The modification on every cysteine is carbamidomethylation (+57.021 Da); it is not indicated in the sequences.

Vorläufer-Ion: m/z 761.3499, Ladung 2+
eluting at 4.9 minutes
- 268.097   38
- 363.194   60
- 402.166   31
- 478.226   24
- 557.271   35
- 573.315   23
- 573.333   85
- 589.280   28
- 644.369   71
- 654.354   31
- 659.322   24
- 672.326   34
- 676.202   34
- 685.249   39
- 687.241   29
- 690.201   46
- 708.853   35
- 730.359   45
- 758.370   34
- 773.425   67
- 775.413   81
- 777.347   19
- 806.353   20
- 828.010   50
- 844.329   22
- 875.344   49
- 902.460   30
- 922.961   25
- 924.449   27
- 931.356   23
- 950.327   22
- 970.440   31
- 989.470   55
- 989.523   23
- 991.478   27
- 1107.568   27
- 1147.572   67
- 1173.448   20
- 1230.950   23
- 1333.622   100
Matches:
1. STGEGTSEEAPLSTR (confidence 99%)
Modified residues: none
Formula: C60H100N18O28
Monoisotopic mass: 1520.6954 Da
Bond coverage: 8 of 14
Protein: Immunity related GTPase cinema (Irgc, D3Z720)
Protein positions: 426-440
Species: Mus musculus
Order not shown by the fragments: S1-T2, G3-E4, G5-T6, P11-L12, S13-R15
Explained peaks:
- y3+, 363.194
- y5+, 573.333
- y6+, 644.369
- y7+, 773.425
- y8+, 902.460
- y9+, 989.470
- y11+, 1147.572
- y13+, 1333.622
- b10-H2O+, 931.356

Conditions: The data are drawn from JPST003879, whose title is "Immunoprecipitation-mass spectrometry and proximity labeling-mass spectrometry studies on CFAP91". Taxon: Mus musculus. Experimental condition: method: nanoLC-MS/MS, timsTOF Pro. For digestion, trypsin was used.